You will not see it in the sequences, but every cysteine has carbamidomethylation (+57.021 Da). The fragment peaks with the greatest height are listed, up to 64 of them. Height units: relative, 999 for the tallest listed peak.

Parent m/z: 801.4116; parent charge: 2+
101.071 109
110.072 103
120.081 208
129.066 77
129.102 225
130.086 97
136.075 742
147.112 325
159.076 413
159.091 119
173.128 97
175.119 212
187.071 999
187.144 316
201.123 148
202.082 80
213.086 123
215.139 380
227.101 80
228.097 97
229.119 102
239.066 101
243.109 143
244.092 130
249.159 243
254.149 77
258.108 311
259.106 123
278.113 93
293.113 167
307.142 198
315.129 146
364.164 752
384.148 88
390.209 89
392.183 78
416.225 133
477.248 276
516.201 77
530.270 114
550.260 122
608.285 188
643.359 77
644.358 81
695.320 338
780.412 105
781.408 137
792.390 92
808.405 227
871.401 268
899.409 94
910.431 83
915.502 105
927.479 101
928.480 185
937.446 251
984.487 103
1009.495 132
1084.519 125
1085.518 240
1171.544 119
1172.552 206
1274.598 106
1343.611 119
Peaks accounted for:
120.081 → imm(F)
175.119 → y1+
187.144 → a2+
215.139 → b2+
915.502 → y8+
1274.598 → y11+
What it could be:
- TLIDDENPPVSFVR [fairly high]
PTMs: none
Monoisotopic mass: 1600.8097 Da
Mass error: -0.6 ppm
Share of listed intensity explained: 11%
Order not shown by the fragments: T1-L2, D4-E6, N7-V13

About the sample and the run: Sample: Arabidopsis thaliana. Conditions of this sample: material: anthers; time: flower stage 12-15; genotype: QQS overexpression (35S:QQS-Flag); extract: anti-FLAG immunoprecipitation. Proteolysis was carried out with trypsin. Fragment spectra were generated by HCD and measured on LTQ.